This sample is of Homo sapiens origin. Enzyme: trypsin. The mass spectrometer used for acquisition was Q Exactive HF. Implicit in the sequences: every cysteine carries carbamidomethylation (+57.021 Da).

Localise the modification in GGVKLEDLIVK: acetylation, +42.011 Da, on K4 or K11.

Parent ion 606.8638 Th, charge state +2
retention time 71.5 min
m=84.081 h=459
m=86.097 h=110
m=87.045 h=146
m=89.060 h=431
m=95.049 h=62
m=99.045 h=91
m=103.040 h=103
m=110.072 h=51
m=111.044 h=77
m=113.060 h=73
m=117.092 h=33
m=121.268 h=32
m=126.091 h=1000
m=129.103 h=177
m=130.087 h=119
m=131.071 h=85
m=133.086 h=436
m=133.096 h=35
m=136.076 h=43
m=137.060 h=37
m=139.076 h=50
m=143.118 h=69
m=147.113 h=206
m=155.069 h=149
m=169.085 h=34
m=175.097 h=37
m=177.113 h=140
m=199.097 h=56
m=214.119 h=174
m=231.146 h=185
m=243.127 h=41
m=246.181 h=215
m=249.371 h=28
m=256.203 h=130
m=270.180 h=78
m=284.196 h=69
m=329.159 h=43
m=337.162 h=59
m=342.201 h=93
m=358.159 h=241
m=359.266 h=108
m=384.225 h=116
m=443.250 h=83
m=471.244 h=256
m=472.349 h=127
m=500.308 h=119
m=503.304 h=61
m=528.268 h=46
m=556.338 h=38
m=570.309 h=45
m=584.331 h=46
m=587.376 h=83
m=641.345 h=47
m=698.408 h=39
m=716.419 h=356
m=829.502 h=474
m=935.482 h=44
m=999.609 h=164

The site of modification is K4; the peptide is GGVK[+42.0106]LEDLIVK. Placement on K4 fits y2 at 246.181, y6 at 716.419 and y7 at 829.502; placement on K11 does not.

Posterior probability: 99%
Annotation: 84.08 -> imm K-NH3; 86.10 -> imm L/I; 126.09 -> imm K(ac)-NH3; 129.10 -> y1-H2O; 130.09 -> y1-NH3; 143.12 -> imm K(ac); 147.11 -> y1; 214.12 -> b3; 246.18 -> y2; 342.20 -> int. DLI; 358.16 -> int. LED; 359.27 -> y3; 384.23 -> b4; 471.24 -> int. LEDL; 472.35 -> y4; 500.31 -> y8++; 528.27 -> int. K[+42.0106]LED; 587.38 -> y5; 698.41 -> y6-H2O; 716.42 -> y6; 829.50 -> y7; 999.61 -> y8